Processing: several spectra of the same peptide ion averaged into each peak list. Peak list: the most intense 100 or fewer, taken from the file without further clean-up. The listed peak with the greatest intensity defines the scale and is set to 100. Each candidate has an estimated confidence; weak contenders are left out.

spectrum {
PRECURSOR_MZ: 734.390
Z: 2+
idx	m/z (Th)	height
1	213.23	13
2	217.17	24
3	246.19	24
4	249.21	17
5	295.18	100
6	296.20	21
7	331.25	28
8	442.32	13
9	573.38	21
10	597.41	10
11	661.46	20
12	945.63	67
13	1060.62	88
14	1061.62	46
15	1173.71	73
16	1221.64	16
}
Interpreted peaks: 331.25 -> y3 +AIK, 573.38 -> y5 +LE, 945.63 -> y9, 1060.62 -> y10 +D, 1173.71 -> y11 +L, 295.18 -> b2 +FF, 442.32 -> y4-H2O, 1061.62 -> y10 iso1
Best hit: FFLDGEVSLEAIK, 90%
Monoisotopic mass: 1466.7657 Da | Share of listed intensity explained: 75% | Bonds covered: 5 of 12 | Residues the ladder does not order: G5-S8, L9-E10, A11-K13

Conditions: The sample is from Zea mays. Fragmentation = HCD. The fragment scans are low resolution (about ±0.5 m/z).